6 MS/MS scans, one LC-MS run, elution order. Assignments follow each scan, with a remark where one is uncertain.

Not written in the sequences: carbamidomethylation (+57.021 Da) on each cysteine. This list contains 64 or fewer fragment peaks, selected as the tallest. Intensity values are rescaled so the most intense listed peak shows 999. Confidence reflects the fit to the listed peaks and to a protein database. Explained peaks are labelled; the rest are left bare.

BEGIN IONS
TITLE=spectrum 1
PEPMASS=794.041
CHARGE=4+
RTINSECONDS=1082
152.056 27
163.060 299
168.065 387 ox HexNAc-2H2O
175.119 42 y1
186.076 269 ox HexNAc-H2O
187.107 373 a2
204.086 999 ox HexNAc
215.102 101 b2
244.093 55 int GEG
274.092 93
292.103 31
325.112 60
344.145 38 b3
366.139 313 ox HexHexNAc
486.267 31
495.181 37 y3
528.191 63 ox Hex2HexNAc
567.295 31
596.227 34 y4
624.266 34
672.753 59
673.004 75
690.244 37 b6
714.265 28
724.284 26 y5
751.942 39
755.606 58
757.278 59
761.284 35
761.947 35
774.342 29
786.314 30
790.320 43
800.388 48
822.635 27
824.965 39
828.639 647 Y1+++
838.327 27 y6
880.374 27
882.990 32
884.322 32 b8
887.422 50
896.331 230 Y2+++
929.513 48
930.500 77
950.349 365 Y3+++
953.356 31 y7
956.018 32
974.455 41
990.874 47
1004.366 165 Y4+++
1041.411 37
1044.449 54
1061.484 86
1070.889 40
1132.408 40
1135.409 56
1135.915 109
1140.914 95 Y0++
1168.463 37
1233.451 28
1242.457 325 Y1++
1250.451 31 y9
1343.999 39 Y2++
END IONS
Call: DVECGEGHFCHDNQTCCR with an N-glycan of about 892 Da, composition not settled (90%)

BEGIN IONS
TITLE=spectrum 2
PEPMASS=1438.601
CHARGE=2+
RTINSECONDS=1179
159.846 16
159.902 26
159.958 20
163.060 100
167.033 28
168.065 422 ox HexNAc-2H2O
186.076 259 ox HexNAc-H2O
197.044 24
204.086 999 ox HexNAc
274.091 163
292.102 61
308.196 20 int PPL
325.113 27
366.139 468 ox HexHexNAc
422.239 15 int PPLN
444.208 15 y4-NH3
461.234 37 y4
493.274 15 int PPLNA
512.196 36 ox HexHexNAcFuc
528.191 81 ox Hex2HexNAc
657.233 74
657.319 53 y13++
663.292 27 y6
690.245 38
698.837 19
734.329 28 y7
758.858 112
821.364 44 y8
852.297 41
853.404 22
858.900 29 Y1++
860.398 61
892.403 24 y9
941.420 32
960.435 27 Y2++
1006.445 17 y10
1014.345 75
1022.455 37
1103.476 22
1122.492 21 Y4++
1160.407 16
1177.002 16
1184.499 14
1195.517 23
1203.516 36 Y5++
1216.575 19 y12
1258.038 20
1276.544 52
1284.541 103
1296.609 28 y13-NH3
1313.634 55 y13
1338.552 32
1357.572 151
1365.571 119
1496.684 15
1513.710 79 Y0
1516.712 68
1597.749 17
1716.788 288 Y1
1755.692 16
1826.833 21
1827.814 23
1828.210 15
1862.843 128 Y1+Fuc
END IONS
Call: AEPPLNASASDQGEK with an N-glycan of about 1362 Da, composition not settled (90%)

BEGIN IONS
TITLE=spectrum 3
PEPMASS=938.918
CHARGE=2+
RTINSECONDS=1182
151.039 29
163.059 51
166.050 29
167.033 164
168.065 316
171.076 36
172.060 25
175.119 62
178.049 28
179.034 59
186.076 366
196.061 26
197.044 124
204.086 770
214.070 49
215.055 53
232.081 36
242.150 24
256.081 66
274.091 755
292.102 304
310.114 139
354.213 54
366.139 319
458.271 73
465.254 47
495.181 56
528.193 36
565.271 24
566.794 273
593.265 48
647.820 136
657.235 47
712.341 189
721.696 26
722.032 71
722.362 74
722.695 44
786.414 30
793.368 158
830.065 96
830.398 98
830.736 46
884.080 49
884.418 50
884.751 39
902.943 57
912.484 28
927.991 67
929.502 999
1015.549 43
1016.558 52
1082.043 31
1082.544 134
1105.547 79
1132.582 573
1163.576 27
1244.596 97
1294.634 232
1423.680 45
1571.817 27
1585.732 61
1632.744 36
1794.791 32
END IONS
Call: no reliable match

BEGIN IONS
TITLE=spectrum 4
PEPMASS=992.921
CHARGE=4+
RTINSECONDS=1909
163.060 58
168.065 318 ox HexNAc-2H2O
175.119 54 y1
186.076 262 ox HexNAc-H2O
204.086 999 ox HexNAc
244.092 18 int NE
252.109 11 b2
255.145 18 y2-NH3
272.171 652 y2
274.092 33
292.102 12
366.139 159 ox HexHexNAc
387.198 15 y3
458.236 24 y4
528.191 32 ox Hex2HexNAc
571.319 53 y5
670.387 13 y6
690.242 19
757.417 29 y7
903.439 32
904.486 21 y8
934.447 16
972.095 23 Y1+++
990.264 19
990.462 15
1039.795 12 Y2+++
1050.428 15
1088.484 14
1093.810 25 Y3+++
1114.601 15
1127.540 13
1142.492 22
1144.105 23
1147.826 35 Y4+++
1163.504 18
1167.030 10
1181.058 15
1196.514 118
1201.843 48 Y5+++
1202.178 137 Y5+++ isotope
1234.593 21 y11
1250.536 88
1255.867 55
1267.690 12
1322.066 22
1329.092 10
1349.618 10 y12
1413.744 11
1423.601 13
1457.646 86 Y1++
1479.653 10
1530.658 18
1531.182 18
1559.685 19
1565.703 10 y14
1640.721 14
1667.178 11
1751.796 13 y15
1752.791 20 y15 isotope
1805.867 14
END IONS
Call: HNNDTQHIWESDSNEFSVIADPR, glycosylated (about 1257 Da of glycan, composition uncertain) (90%)

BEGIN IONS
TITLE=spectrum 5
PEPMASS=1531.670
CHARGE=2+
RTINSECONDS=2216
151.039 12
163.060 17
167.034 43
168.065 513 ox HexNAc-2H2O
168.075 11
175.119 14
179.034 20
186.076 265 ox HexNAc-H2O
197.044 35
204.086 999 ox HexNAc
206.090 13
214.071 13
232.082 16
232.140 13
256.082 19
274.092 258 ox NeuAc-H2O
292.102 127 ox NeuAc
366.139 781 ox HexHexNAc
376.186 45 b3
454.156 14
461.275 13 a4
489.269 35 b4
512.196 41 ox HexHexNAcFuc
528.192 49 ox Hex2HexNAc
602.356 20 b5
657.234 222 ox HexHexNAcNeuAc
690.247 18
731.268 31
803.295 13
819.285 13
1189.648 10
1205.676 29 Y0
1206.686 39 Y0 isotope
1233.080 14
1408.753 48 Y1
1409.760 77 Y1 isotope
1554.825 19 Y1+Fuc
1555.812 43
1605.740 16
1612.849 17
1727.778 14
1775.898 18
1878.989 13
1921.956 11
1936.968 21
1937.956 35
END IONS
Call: LDFIILN(+1856.66)ETK (90%)
Molecular formula: C127H208N16O69
Calculated mass: 3061.3259 Da
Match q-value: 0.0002

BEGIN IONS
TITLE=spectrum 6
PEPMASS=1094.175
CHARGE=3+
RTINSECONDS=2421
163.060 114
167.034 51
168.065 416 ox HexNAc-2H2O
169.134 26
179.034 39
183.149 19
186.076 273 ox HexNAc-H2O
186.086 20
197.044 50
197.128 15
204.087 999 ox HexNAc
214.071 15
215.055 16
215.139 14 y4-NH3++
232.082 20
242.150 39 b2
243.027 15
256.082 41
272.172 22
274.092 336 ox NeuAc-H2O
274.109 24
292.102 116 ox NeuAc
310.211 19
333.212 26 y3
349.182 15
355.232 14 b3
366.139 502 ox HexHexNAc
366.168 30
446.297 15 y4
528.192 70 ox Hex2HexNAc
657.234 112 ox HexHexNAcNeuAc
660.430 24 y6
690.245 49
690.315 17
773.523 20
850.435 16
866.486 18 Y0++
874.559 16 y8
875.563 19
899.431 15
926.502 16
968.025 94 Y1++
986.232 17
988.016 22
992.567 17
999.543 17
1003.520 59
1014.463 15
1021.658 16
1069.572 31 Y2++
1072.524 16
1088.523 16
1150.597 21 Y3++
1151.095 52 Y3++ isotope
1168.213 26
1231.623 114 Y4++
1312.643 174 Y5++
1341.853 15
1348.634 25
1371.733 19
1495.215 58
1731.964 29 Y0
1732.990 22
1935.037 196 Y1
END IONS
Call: LQLSNGN(+1548.54)MTLTLLSVK (90%)
Molecular formula: C134H230N24O67S
Calculated mass: 3279.5049 Da
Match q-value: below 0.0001

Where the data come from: Proteins were proteolysed with trypsin. Ions fragmented via HCD.